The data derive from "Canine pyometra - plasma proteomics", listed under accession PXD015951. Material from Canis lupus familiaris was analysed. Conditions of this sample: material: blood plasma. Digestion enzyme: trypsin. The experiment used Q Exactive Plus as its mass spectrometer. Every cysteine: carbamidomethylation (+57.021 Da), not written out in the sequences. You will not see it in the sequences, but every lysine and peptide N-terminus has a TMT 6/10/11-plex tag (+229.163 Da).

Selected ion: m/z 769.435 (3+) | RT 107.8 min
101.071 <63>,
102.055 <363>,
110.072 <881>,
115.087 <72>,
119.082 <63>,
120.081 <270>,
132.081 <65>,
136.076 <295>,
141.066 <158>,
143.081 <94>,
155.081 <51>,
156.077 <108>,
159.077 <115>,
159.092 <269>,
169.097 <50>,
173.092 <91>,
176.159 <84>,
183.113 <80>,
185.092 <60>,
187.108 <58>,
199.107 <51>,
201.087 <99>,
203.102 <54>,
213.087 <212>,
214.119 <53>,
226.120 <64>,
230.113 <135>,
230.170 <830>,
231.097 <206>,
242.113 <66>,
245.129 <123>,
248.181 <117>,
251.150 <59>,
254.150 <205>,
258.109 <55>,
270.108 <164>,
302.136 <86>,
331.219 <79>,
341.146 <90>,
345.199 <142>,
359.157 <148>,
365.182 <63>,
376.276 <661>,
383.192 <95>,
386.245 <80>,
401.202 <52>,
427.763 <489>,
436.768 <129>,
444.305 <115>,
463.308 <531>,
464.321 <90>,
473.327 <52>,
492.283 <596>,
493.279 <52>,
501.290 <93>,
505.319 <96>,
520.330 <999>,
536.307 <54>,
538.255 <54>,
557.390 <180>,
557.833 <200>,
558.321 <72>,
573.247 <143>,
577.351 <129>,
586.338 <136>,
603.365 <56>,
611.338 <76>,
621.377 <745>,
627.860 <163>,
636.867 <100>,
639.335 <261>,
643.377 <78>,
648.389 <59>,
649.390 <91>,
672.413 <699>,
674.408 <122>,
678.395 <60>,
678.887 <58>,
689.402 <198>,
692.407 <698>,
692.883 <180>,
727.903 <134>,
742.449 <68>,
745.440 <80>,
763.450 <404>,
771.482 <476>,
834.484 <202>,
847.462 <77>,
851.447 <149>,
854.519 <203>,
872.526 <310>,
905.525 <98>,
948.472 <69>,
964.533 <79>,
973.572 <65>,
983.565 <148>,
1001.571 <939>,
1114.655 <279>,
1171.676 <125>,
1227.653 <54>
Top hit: TLLDVTELGTEAAAATGSK - very high, 99%
Elemental formula: C94[13C]8H174N22[15N]2O35
Calculated mass: 2305.2783 Da
Backbone bonds with an ion: 17 of 18
From protein: Serpin family A member 3 (SERPINA3, A0A8P0NIS8)
Location: 362-380
Protein's organism: Canis lupus
Precursor neutral mass: 2305.283 Da
Ions assigned: 376.276: y1 | 463.308: y2 | 520.330: y3 | 621.377: y4 | 692.407: y5 | 763.450: y6 | 834.484: y7 | 905.525: y8 | 331.219: b1 | 444.305: b2 | 557.390: b3 | 672.413: b4 | 771.482: b5 | 872.526: b6 | 1001.571: b7 | 1114.655: b8 | 1171.676: b9 | 603.365: y4-H2O | 674.408: y5-H2O | 745.440: y6-H2O | 854.519: b6-H2O | 983.565: b7-H2O | 973.572: a7 | 115.087: int(AA-CO) | 141.066: int(GT-H2O) | 143.081: int(AA) | 155.081: int(AT-H2O) | 159.077: int(GT) | 173.092: int(AT) | 201.087: int(EA) | 203.102: int(TE-CO) | 213.087: int(TE-H2O) | 214.119: int(AAA) | 230.113: int(ATG) | 231.097: int(TE) | 302.136: int(TEA) | 359.157: int(GTEA) | 401.202: int(TELG) | 102.055: imm E | 230.170: whole tag